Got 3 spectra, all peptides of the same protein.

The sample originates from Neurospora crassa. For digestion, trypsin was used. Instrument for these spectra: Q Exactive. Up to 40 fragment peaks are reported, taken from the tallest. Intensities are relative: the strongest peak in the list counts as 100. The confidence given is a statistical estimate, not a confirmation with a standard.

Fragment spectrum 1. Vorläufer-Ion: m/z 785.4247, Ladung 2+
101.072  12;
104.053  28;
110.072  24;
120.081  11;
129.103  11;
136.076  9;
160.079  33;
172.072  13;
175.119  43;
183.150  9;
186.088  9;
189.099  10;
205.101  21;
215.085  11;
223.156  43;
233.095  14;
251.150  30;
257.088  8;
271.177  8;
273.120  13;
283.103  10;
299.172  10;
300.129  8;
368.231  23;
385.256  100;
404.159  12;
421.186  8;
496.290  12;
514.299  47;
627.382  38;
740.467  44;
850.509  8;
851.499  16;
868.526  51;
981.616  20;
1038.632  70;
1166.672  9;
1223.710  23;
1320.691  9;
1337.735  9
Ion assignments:
385.256: y3+
1038.632: y9+
868.526: y7+
514.299: y4+
740.467: y6+
175.119: y1+
627.382: y5+
104.053: immonium M
368.231: y3-NH3+
1223.710: y11+
205.101: a2+
981.616: y8+
851.499: y7-NH3+
233.095: b2+
273.120: TNG internal
172.072: NG internal
404.159: b4+
496.290: y4-H2O+
101.072: immonium Q
215.085: b2-H2O+
299.172: QGL internal
186.088: GQ internal
300.129: NGQ internal
271.177: y2-NH3+
850.509: y7-H2O+
Best hit: MTNGQGLQLIEPLR
Chance of being right: 99%

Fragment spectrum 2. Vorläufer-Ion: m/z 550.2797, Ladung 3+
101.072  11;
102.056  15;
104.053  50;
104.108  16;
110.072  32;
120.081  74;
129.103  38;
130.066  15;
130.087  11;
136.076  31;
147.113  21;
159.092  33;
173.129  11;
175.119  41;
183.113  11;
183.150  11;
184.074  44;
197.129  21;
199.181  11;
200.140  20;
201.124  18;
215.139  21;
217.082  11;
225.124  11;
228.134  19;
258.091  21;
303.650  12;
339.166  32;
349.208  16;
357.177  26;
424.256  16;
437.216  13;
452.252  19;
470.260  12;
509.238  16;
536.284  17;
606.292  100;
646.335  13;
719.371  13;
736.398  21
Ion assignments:
606.292: y5+
104.053: immonium M
129.103: y1-H2O+
339.166: b3-H2O+
357.177: b3+
147.113: y1+
215.139: a2+
452.252: b4-H2O+
349.208: y3+
509.238: y4+
102.056: a1+
719.371: y6+
470.260: b4+
303.650: y5++
130.087: y1-NH3+
225.124: b2-H2O+
Best hit: ELNILSEMLPC(cam)TTK
Chance of being right: 99%

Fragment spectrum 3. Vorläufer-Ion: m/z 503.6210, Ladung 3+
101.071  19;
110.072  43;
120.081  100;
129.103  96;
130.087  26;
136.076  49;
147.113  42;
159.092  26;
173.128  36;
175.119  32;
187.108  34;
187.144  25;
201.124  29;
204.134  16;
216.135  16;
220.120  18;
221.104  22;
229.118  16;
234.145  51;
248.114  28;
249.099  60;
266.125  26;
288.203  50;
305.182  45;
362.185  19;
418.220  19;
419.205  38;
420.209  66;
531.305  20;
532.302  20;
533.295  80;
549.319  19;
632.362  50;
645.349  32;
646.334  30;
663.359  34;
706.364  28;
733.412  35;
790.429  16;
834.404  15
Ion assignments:
129.103: y1-H2O+
533.295: y5+
420.209: y4+
249.099: b2-NH3+
234.145: y2+
632.362: y6+
305.182: y3+
110.072: immonium H
147.113: y1+
419.205: b4-NH3+
173.128: TV-CO internal
733.412: y7+
663.359: b6+
645.349: b6-H2O+
646.334: b6-NH3+
201.124: TV internal
248.114: b2-H2O+
130.087: y1-NH3+
266.125: b2+
531.305: b5-H2O+
549.319: b5+
418.220: b4-H2O+
101.071: a1+
362.185: b3-NH3+
229.118: ID internal
216.135: y2-H2O+
Best hit: QHLGINLTVIDASK
Chance of being right: 99%

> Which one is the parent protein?
GMP synthase [glutamine-hydrolyzing] (gua-3, Q7S4T9).

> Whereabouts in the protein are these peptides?
ELNILSEMLPCTTK (36-49), QHLGINLTVIDASK (284-297), MTNGQGLQLIEPLR (382-395).

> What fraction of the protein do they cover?
42 of the 543 residues, or 8%.